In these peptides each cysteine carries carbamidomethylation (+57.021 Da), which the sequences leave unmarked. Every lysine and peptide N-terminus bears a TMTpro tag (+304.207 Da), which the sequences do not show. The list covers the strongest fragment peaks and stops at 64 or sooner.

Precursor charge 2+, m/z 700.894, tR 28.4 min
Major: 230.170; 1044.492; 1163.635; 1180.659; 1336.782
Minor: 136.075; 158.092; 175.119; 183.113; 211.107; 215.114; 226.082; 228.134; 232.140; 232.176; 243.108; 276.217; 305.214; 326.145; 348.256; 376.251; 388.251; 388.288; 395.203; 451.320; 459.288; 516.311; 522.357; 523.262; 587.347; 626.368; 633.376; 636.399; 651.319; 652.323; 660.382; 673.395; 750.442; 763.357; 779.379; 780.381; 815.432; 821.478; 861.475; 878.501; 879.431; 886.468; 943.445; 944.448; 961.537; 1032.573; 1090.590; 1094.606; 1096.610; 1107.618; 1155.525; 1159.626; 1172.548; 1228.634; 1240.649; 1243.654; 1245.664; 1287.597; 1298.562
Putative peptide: AM(+15.99)QNNAK
Confidence: 0.90
Runners-up: n/a
Modifications: oxidation on M2
Chemical formula: C46[13C]14H103N13[15N]4O18S
Calculated mass: 1399.7739 Da
Backbone bonds with an ion: 6 of 6
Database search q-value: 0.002
Measured neutral mass: 1399.773 Da
Residues the ladder does not order: none
Peak identities:
451.320 → y1
376.251 → b1
305.214 → cleaved tag
815.432 → b5-CH4SO
522.357 → y2
587.347 → b3-CH4SO
750.442 → y4
348.256 → a1
636.399 → y3
886.468 → b6-CH4SO
961.537 → y6-CH4SO
459.288 → b2-CH4SO
878.501 → y5
861.475 → y5-NH3
879.431 → b5

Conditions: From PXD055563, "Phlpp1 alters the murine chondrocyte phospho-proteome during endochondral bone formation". Sample origin: Mus musculus. Recorded for this sample: material: chondrocytes; extract: total protein (unenriched); fraction: 05. Digestion of the proteins employed trypsin. Note that the instrument was Orbitrap Fusion Lumos.